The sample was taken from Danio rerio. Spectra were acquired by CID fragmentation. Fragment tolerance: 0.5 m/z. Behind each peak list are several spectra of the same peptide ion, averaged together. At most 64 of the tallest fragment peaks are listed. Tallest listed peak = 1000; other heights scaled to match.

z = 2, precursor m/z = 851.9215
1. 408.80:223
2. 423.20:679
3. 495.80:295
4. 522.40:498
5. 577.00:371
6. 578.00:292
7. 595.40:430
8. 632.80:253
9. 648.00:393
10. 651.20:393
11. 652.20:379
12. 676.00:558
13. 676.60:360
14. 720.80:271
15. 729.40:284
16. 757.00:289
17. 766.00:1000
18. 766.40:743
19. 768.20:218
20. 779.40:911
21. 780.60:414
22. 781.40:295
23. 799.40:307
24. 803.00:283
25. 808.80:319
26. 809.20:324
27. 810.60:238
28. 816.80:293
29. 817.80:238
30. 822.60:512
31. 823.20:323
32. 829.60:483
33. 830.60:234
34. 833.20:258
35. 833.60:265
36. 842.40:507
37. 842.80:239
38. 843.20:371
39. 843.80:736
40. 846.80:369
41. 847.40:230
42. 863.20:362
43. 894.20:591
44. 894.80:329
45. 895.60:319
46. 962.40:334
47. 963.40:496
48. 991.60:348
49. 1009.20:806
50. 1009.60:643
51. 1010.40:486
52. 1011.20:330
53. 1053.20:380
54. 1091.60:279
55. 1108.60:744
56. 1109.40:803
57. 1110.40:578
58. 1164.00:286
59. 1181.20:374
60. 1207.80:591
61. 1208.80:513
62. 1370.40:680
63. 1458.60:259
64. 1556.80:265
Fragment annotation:
| m/z | ion |
|---|---|
| 522.40 | y4 |
| 651.20 | y5 |
| 779.40 | y6 |
| 894.20 | y7 |
| 1009.20 | y8 |
| 1108.60 | y9 |
| 1207.80 | y10 |
| 1370.40 | y11 |
| 766.00 | y12²⁺ |
| 595.40 | b5 |
| 809.20 | b7 |
| 729.40 | b12²⁺ |
| 1556.80 | b13 |
| 1091.60 | y9-NH3 |
| 757.00 | y12-H2O²⁺ |
| 842.80 | prec-H2O²⁺ |
| 780.60 | y6 M+1 |
| 1208.80 | y10 M+1 |
Possible identities:
- TAC[+57.0215]YVVDDKELYVK: 0.99
Elemental formula: C76H119N17O25S; Theoretical neutral mass: 1701.8284 Da; Explained intensity: 34%; Order not fixed by the main ion series: T1-A2, L11-Y12